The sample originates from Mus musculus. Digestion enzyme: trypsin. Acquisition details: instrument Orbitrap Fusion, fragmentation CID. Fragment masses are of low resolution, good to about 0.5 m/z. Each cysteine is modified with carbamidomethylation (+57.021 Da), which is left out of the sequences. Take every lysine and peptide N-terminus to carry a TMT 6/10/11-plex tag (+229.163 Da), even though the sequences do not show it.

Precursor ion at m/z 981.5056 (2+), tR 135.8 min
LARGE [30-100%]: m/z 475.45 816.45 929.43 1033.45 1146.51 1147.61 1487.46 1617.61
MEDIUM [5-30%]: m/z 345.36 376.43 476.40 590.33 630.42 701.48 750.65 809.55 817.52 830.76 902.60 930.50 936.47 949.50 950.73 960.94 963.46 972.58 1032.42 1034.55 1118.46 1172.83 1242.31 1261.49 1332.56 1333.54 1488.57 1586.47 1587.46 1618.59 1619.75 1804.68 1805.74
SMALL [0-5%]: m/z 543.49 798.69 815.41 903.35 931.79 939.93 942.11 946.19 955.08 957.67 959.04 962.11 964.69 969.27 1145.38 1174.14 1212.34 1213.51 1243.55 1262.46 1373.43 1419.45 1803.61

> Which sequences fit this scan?
DPTSADLPWCDVK, secure, 99%

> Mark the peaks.
345.36 (b1+) | 376.43 (y1+) | 475.45 (y2+) | 476.40 (y2+ isotope) | 543.49 (b3+) | 590.33 (y3+) | 630.42 (b4+) | 750.65 (y4+) | 809.55 (y12++) | 816.45 (b6+) | 817.52 (b6+ isotope) | 929.43 (b7+) | 930.50 (b7+ isotope) | 936.47 (y5+) | 972.58 (precursor-H2O++) | 1033.45 (y6+) | 1034.55 (y6+ isotope) | 1146.51 (y7+) | 1147.61 (y7+ isotope) | 1261.49 (y8+) | 1262.46 (y8+ isotope) | 1332.56 (y9+) | 1333.54 (y9+ isotope) | 1487.46 (b11+) | 1488.57 (b11+ isotope) | 1617.61 (y12+) | 1618.59 (y12+ isotope)

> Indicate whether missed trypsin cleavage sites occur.
None.

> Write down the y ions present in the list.
y1, y2, y3, y4, y5, y6, y7, y8, y9 and y12.

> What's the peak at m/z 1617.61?
m/z 1617.61 is assigned as y12+, that is, the last 12 residues (PTSADLPWCDVK), charge 1+.

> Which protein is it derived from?
Retinoic acid early-inducible protein 1-epsilon (Raet1e, Q9CZQ6), residues 43 to 55.